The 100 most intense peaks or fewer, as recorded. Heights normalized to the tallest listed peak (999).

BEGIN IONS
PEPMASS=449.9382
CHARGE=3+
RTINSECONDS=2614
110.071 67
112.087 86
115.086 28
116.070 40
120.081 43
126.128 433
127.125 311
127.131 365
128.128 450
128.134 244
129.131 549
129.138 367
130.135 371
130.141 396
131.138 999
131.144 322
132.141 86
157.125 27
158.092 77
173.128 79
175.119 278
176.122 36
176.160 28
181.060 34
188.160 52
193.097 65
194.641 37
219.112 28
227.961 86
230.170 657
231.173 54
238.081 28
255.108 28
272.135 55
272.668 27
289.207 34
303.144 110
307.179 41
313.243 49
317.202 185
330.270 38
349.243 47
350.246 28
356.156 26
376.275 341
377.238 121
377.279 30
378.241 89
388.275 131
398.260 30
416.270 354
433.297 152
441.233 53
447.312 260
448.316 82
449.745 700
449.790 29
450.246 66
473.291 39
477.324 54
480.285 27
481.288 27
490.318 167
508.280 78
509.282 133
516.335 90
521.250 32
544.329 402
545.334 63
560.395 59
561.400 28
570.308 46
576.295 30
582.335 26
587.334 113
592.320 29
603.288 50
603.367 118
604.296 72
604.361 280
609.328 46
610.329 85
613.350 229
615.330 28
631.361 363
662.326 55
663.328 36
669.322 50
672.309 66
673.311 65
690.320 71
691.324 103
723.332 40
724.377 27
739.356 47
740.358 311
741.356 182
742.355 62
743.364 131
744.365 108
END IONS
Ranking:
#1 (+229.16)-SVQSLNNK(+229.16)	99%
PTMs: a TMT 6/10/11-plex tag on the N-terminus and a TMT 6/10/11-plex tag on K8
Formula: C52[13C]8H104N14[15N]2O18
Precursor error: +0.3 ppm
Matched intensity: 62%
Bond coverage: 7 of 7
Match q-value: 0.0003
Protein: Clathrin heavy chain (Chc, P29742)
Taxon: Drosophila melanogaster
Residues the ladder does not order: none
Ions assigned:
376.28  y1
490.32  y2
604.36  y3
317.20  b1
416.27  b2
544.33  b3
631.36  b4
473.29  y2-NH3
587.33  y3-NH3
398.26  b2-H2O
613.35  b4-H2O
289.21  a1
388.28  a2
516.34  a3
603.37  a4
230.17  intact tag
126.13  reporter ion
127.13  reporter ion
127.13  reporter ion
128.13  reporter ion
128.13  reporter ion
129.13  reporter ion
129.14  reporter ion
130.14  reporter ion
130.14  reporter ion
131.14  reporter ion
131.14  reporter ion
132.14  reporter ion M+1
231.17  intact tag M+1
377.28  y1 M+1
545.33  b3 M+1

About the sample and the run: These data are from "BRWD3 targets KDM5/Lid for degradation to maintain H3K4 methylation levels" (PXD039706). Species of origin: Drosophila melanogaster. Recorded for this sample: material: embryos; time: 18-24 h after egg laying; extract: anti-HA immunoprecipitation; mixed conditions: BRWD3-HA IP and Oregon-R control IP, 3 replicates each. The digestion used trypsin. Fragmentation: HCD; instrument: Orbitrap Fusion.